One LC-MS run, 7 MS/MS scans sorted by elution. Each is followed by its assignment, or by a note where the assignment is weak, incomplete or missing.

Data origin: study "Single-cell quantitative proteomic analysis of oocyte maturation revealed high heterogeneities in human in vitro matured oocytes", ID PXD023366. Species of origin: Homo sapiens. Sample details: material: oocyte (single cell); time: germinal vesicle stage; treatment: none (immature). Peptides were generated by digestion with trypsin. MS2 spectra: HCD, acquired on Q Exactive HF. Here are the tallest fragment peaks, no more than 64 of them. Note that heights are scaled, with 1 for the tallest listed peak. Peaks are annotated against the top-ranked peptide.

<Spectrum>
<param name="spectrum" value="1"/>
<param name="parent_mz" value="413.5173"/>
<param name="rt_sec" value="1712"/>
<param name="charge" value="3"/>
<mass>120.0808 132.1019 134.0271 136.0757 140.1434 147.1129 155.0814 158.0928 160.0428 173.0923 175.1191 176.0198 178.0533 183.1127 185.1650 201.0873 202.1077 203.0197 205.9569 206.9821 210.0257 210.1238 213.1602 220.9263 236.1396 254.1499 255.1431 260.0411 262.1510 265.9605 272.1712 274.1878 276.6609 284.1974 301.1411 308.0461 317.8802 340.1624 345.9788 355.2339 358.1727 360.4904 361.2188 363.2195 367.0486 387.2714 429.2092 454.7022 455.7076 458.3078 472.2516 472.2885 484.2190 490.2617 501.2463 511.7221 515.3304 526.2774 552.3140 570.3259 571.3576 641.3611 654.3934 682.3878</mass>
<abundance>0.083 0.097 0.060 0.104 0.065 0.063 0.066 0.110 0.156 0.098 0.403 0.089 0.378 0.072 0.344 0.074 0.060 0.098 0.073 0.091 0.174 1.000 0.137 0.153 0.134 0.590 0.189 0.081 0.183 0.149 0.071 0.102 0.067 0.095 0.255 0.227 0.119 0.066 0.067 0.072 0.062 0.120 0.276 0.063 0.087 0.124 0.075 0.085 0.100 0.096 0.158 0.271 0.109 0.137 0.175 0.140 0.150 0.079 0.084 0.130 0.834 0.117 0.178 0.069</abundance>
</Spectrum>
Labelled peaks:
| m/z | ion |
|---|---|
| 175.1191 | y1 |
| 274.1878 | y2 |
| 387.2714 | y3 |
| 458.3078 | y4 |
| 515.3304 | y5 |
| 201.0873 | b2 |
| 158.0928 | y1-NH3 |
| 363.2195 | y7-NH3++ |
| 173.0923 | a2 |
Sequences that fit:
* AEAGDNLGALVR and an iron(III) ion in place of three protons (+52.911 Da), position not fixed by the fragments, probability 40%
* something else, probability 60%

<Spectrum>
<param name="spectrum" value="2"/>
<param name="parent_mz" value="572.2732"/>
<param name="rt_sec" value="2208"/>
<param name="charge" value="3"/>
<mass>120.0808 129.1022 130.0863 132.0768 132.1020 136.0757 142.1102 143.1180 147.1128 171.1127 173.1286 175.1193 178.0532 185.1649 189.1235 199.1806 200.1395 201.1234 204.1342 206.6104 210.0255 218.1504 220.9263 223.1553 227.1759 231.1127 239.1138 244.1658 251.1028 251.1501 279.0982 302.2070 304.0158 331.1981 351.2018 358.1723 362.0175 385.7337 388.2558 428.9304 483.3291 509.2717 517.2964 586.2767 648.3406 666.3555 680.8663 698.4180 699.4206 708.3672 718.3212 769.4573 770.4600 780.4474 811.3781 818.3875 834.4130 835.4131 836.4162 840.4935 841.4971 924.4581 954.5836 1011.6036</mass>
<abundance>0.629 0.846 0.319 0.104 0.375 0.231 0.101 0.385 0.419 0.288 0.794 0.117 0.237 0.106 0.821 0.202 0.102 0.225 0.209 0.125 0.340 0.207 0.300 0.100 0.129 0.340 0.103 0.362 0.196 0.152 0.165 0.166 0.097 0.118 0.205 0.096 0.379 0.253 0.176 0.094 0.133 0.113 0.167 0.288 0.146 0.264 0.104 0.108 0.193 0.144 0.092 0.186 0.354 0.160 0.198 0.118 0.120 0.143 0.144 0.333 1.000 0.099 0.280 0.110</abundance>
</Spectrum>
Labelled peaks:
| m/z | ion |
|---|---|
| 147.1128 | y1 |
| 204.1342 | y2 |
| 351.2018 | y3 |
| 509.2717 | y5 |
| 708.3672 | y8 |
| 811.3781 | y9 |
| 924.4581 | y10 |
| 129.1022 | y1-H2O |
| 130.0863 | y1-NH3 |
| 120.0808 | imm(F) |
| 136.0757 | imm(Y) |
Sequences that fit:
* QFNYTHICAGASAFGK, probability 90%
Modifications: none | Molecular formula: C77H111N21O22S | Intensity explained: 22% | Backbone bonds with an ion: 7 of 15 | Source protein: Electron transfer flavoprotein subunit alpha, mitochondrial (ETFA, P13804)

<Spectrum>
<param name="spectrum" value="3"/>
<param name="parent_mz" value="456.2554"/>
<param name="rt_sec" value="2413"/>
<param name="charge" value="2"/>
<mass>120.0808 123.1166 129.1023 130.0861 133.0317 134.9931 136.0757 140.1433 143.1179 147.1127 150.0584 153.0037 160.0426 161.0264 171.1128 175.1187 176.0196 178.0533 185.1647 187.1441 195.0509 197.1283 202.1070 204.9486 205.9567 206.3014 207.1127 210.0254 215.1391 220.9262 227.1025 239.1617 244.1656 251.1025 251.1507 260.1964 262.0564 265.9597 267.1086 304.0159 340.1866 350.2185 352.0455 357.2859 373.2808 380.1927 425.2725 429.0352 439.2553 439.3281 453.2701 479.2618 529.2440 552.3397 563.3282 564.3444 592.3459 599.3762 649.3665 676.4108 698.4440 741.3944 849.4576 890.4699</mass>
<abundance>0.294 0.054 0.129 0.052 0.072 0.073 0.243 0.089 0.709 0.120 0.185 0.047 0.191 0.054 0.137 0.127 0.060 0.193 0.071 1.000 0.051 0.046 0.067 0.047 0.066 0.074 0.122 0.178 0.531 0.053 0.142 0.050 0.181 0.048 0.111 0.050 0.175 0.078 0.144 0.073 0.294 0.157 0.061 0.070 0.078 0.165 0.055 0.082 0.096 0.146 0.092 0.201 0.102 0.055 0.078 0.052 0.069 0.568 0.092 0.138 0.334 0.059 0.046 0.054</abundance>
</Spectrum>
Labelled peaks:
| m/z | ion |
|---|---|
| 150.0584 | y1 |
| 529.2440 | y4 |
| 741.3944 | y6 |
| 171.1128 | b2 |
| 649.3665 | b6 |
| 143.1179 | a2 |
Sequences that fit:
* GIVLHELM, probability 40%
* something else, probability 60%

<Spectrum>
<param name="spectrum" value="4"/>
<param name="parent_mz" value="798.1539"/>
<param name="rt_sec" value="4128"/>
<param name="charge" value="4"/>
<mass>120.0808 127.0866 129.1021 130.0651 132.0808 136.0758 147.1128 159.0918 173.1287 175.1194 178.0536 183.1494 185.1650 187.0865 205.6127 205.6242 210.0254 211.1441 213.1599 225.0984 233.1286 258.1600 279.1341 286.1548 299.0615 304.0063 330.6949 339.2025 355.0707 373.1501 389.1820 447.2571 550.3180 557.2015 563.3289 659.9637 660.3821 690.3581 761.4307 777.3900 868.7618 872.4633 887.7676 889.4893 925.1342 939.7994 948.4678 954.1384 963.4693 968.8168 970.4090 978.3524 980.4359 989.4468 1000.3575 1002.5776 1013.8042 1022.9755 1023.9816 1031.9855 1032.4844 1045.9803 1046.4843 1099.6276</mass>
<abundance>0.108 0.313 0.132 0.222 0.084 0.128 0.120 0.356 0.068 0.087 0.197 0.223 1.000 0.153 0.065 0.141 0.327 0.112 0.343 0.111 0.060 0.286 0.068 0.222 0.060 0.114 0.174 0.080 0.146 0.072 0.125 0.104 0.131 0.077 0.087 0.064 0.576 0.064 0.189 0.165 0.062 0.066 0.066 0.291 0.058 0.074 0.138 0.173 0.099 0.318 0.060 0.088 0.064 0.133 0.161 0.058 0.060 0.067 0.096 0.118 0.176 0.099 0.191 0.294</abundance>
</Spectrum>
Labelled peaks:
| m/z | ion |
|---|---|
| 175.1194 | y1 |
| 563.3289 | y5 |
| 660.3821 | y6 |
| 330.6949 | y6++ |
| 761.4307 | y7 |
| 889.4893 | y8 |
| 1002.5776 | y9 |
| 1099.6276 | y10 |
| 550.3180 | y10++ |
| 939.7994 | y25+++ |
| 968.8168 | y26+++ |
| 286.1548 | b2 |
| 989.4468 | b17++ |
| 659.9637 | b17+++ |
| 1045.9803 | b18++ |
| 872.4633 | y8-NH3 |
| 980.4359 | b17-H2O++ |
| 258.1600 | a2 |
| 339.2025 | internal PIQ |
| 120.0808 | imm(F) |
| 159.0918 | imm(W) |
| 1046.4843 | b18++ isotope |
Sequences that fit:
* VWSLTGQVAEDRFPESHLPIQTPGAFLR and a potassium ion in place of a proton (+37.956 Da), position not fixed by the fragments, probability 40%
* something else, probability 60%

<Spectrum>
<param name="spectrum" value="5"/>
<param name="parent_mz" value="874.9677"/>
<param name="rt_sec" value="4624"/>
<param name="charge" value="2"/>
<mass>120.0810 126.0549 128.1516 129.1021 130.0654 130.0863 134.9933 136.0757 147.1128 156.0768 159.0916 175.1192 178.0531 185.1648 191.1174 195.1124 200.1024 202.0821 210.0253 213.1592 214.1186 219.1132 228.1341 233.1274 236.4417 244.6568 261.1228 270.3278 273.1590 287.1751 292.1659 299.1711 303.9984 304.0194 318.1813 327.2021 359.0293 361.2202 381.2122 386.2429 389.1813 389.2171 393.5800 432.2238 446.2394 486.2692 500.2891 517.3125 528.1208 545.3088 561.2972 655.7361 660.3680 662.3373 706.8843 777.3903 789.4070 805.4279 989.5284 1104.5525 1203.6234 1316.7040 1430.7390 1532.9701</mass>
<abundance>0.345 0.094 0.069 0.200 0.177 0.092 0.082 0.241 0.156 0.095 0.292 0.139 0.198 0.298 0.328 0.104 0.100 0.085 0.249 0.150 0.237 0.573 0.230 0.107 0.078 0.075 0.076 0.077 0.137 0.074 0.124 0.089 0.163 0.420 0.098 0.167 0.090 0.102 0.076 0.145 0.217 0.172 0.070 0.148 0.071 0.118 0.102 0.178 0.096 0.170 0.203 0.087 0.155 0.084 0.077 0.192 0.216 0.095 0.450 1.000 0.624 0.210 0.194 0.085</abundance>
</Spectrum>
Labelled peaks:
| m/z | ion |
|---|---|
| 175.1192 | y1 |
| 361.2202 | y3 |
| 561.2972 | y5 |
| 660.3680 | y6 |
| 789.4070 | y7 |
| 989.5284 | y9 |
| 1104.5525 | y10 |
| 1203.6234 | y11 |
| 1316.7040 | y12 |
| 1430.7390 | y13 |
| 219.1132 | b2 |
| 318.1813 | b3 |
| 432.2238 | b4 |
| 545.3088 | b5 |
| 191.1174 | a2 |
| 517.3125 | a5 |
| 185.1648 | internal LV-CO |
| 213.1592 | internal LV |
| 214.1186 | internal VN |
| 228.1341 | internal NL |
| 327.2021 | internal VNL |
| 120.0810 | imm(F) |
Sequences that fit:
* AFVNLVDLSEVAEVSR as its M+1 isotope, probability 99%
Modifications: none | Molecular formula: C77H126N20O26 | Intensity explained: 53% | Backbone bonds with an ion: 11 of 15 | Source protein: Phospholipase B1, membrane-associated (PLB1, Q6P1J6)

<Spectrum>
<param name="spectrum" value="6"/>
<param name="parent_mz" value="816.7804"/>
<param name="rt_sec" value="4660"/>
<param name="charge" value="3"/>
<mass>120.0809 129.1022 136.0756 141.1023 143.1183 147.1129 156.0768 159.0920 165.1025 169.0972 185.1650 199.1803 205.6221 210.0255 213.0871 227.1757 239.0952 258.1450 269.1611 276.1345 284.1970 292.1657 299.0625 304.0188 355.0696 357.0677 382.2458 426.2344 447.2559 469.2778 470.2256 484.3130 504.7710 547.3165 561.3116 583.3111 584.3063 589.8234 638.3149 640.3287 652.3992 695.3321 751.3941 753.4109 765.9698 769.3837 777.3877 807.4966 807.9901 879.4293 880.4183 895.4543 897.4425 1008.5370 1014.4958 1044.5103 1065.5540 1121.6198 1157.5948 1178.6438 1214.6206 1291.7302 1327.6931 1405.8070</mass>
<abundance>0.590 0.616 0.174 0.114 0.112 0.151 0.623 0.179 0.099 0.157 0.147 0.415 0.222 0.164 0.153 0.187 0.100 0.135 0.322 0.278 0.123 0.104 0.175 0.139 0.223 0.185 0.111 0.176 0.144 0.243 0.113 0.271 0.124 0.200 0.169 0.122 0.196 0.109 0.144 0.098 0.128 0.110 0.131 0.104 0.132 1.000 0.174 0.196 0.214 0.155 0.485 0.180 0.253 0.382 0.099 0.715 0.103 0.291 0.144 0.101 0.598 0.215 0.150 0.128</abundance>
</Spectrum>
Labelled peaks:
| m/z | ion |
|---|---|
| 156.0768 | y1 |
| 269.1611 | y2 |
| 382.2458 | y3 |
| 469.2778 | y4 |
| 584.3063 | y5 |
| 769.3837 | y7 |
| 897.4425 | y8 |
| 1044.5103 | y9 |
| 1157.5948 | y10 |
| 1214.6206 | y11 |
| 1327.6931 | y12 |
| 227.1757 | b2 |
| 484.3130 | b4 |
| 652.3992 | b6 |
| 1008.5370 | b10 |
| 504.7710 | b10++ |
| 1121.6198 | b11 |
| 561.3116 | b11++ |
| 1291.7302 | b13 |
| 695.3321 | y6-NH3 |
| 879.4293 | y8-H2O |
| 880.4183 | y8-NH3 |
| 199.1803 | a2 |
| 141.1023 | internal PA-CO |
| 169.0972 | internal PA |
| 213.0871 | internal PD |
| 258.1450 | internal KE |
| 276.1345 | internal FQ |
| 284.1970 | internal GLL |
| 426.2344 | internal KEPA |
| 470.2256 | internal PDSGL |
| 583.3111 | internal PDSGLL |
| 120.0809 | imm(F) |
Sequences that fit:
* LIKEPAPDSGLLGLFQGQN(deam)SLLH, probability 95%
Modifications: deamidation on N19 | Molecular formula: C111H178N28O34 | Intensity explained: 65% | Backbone bonds with an ion: 15 of 22 | Source protein: Isochorismatase domain-containing protein 2 (ISOC2, Q96AB3)

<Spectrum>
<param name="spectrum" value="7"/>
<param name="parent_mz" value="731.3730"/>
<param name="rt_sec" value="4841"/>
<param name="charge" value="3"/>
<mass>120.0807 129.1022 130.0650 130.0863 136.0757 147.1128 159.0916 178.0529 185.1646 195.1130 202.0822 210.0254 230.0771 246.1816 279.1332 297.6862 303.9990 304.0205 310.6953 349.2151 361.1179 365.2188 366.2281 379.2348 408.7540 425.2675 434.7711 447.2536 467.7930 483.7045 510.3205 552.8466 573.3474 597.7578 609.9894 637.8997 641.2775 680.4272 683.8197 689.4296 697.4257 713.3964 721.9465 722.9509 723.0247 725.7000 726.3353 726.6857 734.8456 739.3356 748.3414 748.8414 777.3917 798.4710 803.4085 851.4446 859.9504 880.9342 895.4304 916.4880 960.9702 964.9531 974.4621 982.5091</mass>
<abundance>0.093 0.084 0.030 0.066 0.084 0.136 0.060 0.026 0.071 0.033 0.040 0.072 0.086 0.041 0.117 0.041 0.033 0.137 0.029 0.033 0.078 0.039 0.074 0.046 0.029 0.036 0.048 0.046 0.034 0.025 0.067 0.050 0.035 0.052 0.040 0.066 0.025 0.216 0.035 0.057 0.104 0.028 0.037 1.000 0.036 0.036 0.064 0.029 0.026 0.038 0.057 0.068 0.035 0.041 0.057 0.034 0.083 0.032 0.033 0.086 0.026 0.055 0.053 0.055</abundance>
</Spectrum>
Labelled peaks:
| m/z | ion |
|---|---|
| 147.1128 | y1 |
| 246.1816 | y2 |
| 697.4257 | y7 |
| 349.2151 | y7++ |
| 798.4710 | y8 |
| 803.4085 | y15++ |
| 859.9504 | y16++ |
| 916.4880 | y17++ |
| 230.0771 | b2 |
| 361.1179 | b3 |
| 129.1022 | y1-H2O |
| 130.0863 | y1-NH3 |
| 851.4446 | y16-NH3++ |
| 202.0822 | a2 |
| 725.7000 | parent-NH3+++ |
| 365.2188 | internal PPVA |
Sequences that fit:
* NDMLLNINVESLTPPVASVK + a potassium ion in place of a proton (+37.956 Da) (site open), probability 40%
* something else, probability 60%